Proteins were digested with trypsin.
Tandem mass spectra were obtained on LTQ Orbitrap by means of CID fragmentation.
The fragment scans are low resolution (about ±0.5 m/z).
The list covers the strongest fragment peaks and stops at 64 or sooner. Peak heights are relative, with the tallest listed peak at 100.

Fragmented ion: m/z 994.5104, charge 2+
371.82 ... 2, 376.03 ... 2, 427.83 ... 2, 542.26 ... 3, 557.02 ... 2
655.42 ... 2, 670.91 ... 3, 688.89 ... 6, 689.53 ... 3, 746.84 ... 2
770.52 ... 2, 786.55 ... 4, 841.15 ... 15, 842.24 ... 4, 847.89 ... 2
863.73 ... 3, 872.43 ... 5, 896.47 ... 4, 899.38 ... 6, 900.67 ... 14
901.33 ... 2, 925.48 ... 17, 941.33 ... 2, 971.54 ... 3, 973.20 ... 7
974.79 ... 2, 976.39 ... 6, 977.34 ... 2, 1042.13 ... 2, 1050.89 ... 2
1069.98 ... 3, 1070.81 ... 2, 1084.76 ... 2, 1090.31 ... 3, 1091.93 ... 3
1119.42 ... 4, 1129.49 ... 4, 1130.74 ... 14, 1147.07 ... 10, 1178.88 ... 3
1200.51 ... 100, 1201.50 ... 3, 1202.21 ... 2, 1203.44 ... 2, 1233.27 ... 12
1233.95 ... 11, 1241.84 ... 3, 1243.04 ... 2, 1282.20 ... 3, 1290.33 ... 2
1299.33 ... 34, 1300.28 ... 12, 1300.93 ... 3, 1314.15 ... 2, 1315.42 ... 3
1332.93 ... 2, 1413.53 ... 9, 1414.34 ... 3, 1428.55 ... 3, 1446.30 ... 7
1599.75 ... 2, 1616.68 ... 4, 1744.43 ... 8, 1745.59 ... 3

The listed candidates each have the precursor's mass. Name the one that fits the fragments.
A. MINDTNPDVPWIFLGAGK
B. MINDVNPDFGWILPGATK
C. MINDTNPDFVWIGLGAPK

Chosen: C (MINDTNPDFVWIGLGAPK). Looking at matched b and y ions, we get 7 for A, 3 for B and 15 for C.

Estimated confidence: 99%
Matched peaks: y4 (371.82); b5-H2O (557.02); b6-H2O (670.91); b6 (688.89); y8 (841.15); y8 isotope (842.24); b10 (1147.07); y11 (1202.21); y12 (1299.33); y12 isotope (1300.28); b11-H2O (1315.42); y13 (1413.53); y13 isotope (1414.34); b12 (1446.30); b16 (1744.43); b16 isotope (1745.59)